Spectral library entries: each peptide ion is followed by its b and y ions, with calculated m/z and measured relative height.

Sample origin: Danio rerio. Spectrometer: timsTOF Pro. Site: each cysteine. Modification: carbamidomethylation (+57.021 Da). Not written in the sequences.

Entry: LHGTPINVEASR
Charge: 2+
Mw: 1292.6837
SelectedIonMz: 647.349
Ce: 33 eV
peakList:
- [251.150, 57, "b2"]
- [262.151, 6, "y2"]
- [308.172, 21, "b3"]
- [333.188, 22, "y3"]
- [409.219, 65, "b4"]
- [462.231, 10, "y4"]
- [506.272, 14, "b5"]
- [561.299, 11, "y5"]
- [619.356, 8, "b6"]
- [675.342, 15, "y6"]
- [733.399, 7, "b7"]
- [788.426, 11, "y7"]
- [832.468, 7, "b8"]
- [885.479, 100, "y8"]
- [961.510, 1, "b9"]
- [986.527, 15, "y9"]
- [1043.548, 39, "y10"]
- [1180.607, 5, "y11"]

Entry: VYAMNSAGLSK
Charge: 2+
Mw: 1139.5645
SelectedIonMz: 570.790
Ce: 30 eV
peakList:
- [263.139, 62, "b2"]
- [334.176, 36, "b3"]
- [347.229, 13, "y3"]
- [404.250, 90, "y4"]
- [475.287, 13, "y5"]
- [562.320, 16, "y6"]
- [676.362, 97, "y7"]
- [807.403, 29, "y8"]
- [878.440, 100, "y9"]
- [1041.503, 14, "y10"]

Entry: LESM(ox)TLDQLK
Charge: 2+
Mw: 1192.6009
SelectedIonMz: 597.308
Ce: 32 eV
peakList:
- [243.134, 100, "b2"]
- [260.197, 22, "y2"]
- [330.166, 44, "b3"]
- [388.255, 60, "y3"]
- [477.201, 24, "b4"]
- [503.282, 39, "y4"]
- [616.366, 46, "y5"]
- [717.414, 21, "y6"]
- [864.450, 57, "y7"]
- [951.482, 26, "y8"]
- [1080.524, 45, "y9"]